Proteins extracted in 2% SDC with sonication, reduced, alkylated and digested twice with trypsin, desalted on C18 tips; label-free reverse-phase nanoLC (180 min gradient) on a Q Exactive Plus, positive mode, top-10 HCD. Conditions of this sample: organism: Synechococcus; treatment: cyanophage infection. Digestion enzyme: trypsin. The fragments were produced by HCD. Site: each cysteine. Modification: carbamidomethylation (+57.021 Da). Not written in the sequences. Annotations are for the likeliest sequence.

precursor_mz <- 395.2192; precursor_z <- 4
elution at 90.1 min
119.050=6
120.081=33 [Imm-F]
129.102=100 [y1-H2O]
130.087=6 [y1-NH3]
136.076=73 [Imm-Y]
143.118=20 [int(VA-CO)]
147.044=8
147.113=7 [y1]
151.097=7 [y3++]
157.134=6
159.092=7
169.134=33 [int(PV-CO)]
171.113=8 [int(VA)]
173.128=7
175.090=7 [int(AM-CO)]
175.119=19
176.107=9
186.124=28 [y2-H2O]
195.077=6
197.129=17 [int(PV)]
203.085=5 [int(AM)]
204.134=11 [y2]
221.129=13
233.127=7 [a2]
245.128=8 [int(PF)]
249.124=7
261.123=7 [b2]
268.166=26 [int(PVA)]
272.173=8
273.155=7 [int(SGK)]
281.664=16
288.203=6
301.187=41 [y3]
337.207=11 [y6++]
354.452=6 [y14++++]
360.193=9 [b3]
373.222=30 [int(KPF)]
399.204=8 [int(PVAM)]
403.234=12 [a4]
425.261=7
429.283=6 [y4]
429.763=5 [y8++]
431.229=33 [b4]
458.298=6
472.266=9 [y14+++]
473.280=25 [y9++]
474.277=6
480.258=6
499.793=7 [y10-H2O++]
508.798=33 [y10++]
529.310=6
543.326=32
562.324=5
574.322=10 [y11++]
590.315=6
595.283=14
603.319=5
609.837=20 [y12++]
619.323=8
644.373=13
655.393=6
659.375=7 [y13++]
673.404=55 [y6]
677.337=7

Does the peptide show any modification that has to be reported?
None to report.

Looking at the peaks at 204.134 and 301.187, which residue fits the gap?
Observed difference: 97.053. Matching residue: proline (P). Residue mass: 97.053.

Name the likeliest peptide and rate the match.
1. YPVAMASGKPFKPGK (confidence 0.99)